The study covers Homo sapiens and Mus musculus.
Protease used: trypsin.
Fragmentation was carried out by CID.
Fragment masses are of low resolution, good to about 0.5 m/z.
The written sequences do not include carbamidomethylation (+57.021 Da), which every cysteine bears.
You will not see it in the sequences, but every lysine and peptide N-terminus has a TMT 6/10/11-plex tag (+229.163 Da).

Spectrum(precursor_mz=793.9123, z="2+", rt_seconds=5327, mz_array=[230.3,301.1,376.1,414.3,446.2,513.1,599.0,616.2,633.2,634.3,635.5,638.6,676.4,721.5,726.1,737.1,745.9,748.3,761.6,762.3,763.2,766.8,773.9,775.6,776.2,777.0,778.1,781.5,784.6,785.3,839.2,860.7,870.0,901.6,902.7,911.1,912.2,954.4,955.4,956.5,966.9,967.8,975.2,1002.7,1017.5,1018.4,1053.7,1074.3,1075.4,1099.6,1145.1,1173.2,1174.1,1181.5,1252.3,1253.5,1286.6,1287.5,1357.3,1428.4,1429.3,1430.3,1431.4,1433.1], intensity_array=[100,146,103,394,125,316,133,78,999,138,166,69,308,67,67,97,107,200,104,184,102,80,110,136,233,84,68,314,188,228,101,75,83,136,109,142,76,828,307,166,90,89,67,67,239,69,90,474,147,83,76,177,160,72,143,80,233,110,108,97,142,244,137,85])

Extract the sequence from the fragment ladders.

Charge 2+ and m/z 793.9123 put the neutral mass of the precursor at 1585.810 Da.

y series, reading in from the C-terminus, initial value water plus a proton (19.018):
y? 633.2: +614.2 = a gap that this step does not resolve
y? 748.3: +115.1 = D
y? 911.1: +162.8 = Y
y? 1074.3: +163.2 = Y
y? 1286.6: +212.3 = possibly D + P, or L/I + V (order not shown)
Going from the last y ion to the whole peptide (MH+): 300.2 = A with the terminal +229.16

b series, read from the N-terminus, beginning at a proton (1.007):
b1 301.1: +300.1 = A with the terminal +229.16
b2 414.3: +113.2 = L/I
b3 513.1: +98.8 = V
b4 676.4: +163.3 = Y
b5 839.2: +162.8 = Y
b6 954.4: +115.2 = D
b7 1053.7: +99.3 = V
b8 1181.5: +127.8 = Q
From the final b ion to the full peptide (MH+, water subtracted): 387.3 = a gap that this step does not resolve

Together the steps give ALVYYDVQ{387.3}, with each open stretch written as its mass. Read L as L or I.

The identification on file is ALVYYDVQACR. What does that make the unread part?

The gap of 387.3 is AC[Carbamidomethyl]R, calculated 387.169.
The whole peptide comes to 1585.813 Da, against 1585.810 measured.

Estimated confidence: firm
Assignments: b1+ at 301.1; b2+ at 414.3; b3+ at 513.1; y5-NH3+ at 616.2; y5+ at 633.2; y5+ 13C at 634.3; b4+ at 676.4; y6+ at 748.3; precursor-H2O++ at 784.6; b5+ at 839.2; y7+ at 911.1; y7+ 13C at 912.2; b6+ at 954.4; b6+ 13C at 955.4; b7+ at 1053.7; y8+ at 1074.3; y8+ 13C at 1075.4; b8+ at 1181.5; y10+ at 1286.6; y10+ 13C at 1287.5